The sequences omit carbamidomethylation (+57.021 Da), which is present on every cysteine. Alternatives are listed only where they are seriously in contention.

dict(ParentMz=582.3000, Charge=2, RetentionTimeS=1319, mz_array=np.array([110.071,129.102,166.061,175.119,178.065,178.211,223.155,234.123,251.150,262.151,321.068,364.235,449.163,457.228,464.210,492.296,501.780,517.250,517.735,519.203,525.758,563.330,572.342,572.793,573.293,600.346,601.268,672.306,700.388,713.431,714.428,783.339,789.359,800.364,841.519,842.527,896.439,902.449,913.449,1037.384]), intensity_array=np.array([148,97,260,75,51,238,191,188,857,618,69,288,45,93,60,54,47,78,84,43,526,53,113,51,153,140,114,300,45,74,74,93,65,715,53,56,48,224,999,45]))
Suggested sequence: IHIQAHSDSR [99%]
Chemical formula: C48H78N18O16
Calculated mass: 1162.5843 Da
Intensity explained: 75%
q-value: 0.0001
Species: Macaca mulatta
Measured neutral mass: 1162.585 Da
Annotated peaks:
mz,ion
110.071,imm(H)
175.119,y1
223.155,a2
251.150,b2
262.151,y2
364.235,b3
457.228,y8++
464.210,y4
492.296,b4
525.758,y9++
563.330,b5
573.293,precursor-H2O++
601.268,y5
672.306,y6
700.388,b6
783.339,y7-NH3
800.364,y7
902.449,b8
913.449,y8

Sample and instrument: The material is from Macaca mulatta. Experimental condition: material: depleted plasma; health: cortical injury of primary motor cortex; time: 14 days after injury (before second infusion). The digest was prepared with trypsin. Measured on Orbitrap Fusion Lumos (HCD).